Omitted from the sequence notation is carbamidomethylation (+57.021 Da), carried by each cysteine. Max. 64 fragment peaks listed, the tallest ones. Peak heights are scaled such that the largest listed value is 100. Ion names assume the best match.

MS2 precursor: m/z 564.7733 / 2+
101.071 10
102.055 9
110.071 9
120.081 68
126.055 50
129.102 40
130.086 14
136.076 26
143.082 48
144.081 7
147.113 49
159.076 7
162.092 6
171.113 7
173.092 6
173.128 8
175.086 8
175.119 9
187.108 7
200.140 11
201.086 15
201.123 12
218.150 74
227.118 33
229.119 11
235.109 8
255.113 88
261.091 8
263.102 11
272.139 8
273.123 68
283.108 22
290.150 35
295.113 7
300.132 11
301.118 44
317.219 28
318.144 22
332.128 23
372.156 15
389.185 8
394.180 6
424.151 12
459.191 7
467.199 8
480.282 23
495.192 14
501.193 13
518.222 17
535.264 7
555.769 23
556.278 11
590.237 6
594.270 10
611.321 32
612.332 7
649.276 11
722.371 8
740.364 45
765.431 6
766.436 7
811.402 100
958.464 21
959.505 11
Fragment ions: 101.071 [Q immonium], 102.055 [E immonium], 120.081 [F immonium], 129.102 [y1-H2O], 130.086 [y1-NH3], 136.076 [Y immonium], 143.082 [a1], 147.113 [y1], 171.113 [int. VA], 173.092 [int. AE-CO], 200.140 [y2-H2O], 201.086 [int. AE], 201.123 [y2-NH3], 218.150 [y2], 261.091 [int. EM], 290.150 [a2], 295.113 [int. MY], 300.132 [b2-H2O], 301.118 [b2-NH3], 317.219 [y3], 318.144 [b2], 332.128 [int. AEM], 372.156 [b3-NH3], 389.185 [b3], 394.180 [int. MYV], 424.151 [int. EMY], 480.282 [y4], 495.192 [int. AEMY], 501.193 [b4-NH3], 518.222 [b4], 555.769 [prec-H2O^2+], 611.321 [y5], 740.364 [y6], 811.402 [y7], 958.464 [y8]
Proposed peptide: [Acetyl]-QFAEMYVAK
ID confidence: 99%
Runners-up: nothing close
Mods: acetylation on the N-terminus; Precursor mass error: -0.1 ppm; Backbone bonds with an ion: 8 of 8; Protein: Elongation factor 2 (EEF2, P13639); Residues: 227-235; Protein's organism: Homo sapiens

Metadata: Species: Homo sapiens. The sample was digested using trypsin. The spectra were recorded with HCD fragmentation.